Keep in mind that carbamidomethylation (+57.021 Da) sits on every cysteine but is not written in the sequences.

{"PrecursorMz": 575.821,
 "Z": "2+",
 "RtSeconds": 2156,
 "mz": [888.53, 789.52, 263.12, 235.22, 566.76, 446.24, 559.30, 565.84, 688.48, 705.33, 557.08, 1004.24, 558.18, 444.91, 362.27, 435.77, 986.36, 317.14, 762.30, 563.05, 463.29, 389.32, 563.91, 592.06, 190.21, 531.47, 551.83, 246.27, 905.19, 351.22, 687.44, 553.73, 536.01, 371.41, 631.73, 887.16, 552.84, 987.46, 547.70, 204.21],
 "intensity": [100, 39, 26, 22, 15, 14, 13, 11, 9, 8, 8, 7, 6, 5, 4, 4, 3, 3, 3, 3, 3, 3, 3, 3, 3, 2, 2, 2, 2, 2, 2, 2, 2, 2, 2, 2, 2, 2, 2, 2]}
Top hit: YVVTELGE[Methyl]VK
Conf.: high, 90%
PTMs: methylation on E8
Elemental formula: C53H87N11O17
Calculated monoisotopic mass: 1149.6281 Da
Intensity explained: 79%
Precursor neutral mass: 1149.627 Da
Peak identities:
mz,ion
235.22,a2
246.27,y2
263.12,b2
362.27,b3
389.32,y3
444.91,y8^2
446.24,y4
463.29,b4
559.30,y5
566.76,precursor-H2O^2
687.44,b6-H2O
688.48,y6
705.33,b6
762.30,b7
789.52,y7
888.53,y8
986.36,b9-H2O

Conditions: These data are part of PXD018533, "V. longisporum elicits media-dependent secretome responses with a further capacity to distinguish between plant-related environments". Origin (species): Verticillium longisporum. Recorded for this sample: strain: Vl43; material: culture supernatant (exoproteome); medium: simulated xylem medium; time: 4 days in test medium after 4 days pre-culture. Enzyme used for proteolysis: trypsin. Data were collected with CID fragmentation on LTQ Orbitrap Velos. Expect fragment mass errors of up to 0.5 m/z.